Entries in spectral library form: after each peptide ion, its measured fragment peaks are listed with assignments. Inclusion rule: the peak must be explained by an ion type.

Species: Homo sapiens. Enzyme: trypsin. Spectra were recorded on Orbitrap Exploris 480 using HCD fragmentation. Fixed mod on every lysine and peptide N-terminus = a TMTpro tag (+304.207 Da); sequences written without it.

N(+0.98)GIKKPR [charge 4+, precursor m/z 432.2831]
112.087, 19 <imm(R-NH3)>
158.093, 13 <y1-NH3>
175.119, 42 <y1>
255.145, 36 <y2-NH3>
272.172, 43 <y2>
305.215, 84 <cleaved tag>
420.241, 100 <b1>
436.298, 37 <y6(3+)>
477.263, 45 <b2>
Conf.: almost certain